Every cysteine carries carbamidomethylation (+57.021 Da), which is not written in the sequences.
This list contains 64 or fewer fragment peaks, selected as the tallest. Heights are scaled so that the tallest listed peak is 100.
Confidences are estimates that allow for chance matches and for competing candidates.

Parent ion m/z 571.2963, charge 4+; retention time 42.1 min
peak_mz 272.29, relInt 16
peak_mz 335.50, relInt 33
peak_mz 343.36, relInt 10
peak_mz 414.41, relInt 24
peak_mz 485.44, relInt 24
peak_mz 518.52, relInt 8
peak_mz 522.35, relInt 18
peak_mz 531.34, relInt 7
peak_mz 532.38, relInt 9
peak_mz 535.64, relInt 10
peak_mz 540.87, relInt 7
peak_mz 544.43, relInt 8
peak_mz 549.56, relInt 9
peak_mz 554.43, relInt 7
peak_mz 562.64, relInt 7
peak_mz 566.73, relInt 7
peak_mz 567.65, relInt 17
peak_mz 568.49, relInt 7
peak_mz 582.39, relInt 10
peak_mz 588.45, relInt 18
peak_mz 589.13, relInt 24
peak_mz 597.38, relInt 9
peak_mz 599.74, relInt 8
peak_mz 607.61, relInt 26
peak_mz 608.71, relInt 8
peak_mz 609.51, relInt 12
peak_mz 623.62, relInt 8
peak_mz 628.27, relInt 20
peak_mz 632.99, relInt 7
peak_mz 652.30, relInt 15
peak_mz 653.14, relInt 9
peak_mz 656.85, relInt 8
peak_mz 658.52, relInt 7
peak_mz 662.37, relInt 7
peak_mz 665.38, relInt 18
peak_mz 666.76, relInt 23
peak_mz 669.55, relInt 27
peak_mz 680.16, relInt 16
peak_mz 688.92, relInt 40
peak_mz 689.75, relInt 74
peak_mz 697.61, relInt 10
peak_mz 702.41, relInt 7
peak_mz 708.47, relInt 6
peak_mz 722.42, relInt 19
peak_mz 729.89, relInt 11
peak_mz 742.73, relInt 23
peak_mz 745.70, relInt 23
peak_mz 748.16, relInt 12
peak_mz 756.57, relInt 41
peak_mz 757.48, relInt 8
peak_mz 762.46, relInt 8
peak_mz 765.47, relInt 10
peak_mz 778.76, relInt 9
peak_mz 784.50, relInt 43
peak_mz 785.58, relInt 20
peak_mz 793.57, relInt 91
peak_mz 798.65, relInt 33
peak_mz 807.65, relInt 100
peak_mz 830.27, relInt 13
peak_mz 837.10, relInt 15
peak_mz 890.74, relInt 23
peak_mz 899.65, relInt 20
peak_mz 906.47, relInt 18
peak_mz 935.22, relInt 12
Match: SYRGSGGGALYLRSSTPSAAAPR, secure
Formula: C97H156N32O32; Bond coverage: 10 of 22; Protein match: Peripherin isoform X1 (PRPH, A0ABM5FNU1); Protein positions: 54-76; Measured neutral mass: 2281.156 Da
Matched peaks:
b(16)++: 807.65
b(9)+: 793.57
y(13)++: 688.92
b(16)-H2O++: 798.65
y(7)++: 335.50
y(7)+: 669.55
y(12)++: 607.61
y(5)+: 485.44
y(4)+: 414.41
y(14)++: 745.70
b(18)-H2O++: 890.74
b(18)++: 899.65
b(8)+: 722.42
b(7)+: 665.38
y(2)+: 272.29
b(15)-H2O++: 748.16
b(19)++: 935.22
a(9)+: 765.47
y(3)+: 343.36
b(11)++: 535.64
y(6)-H2O+: 554.43

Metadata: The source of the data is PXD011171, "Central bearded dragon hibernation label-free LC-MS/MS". The sample derives from Pogona vitticeps. Digestion was done with trypsin. Recorded on Orbitrap Fusion Lumos. Expect fragment mass errors of up to 0.5 m/z.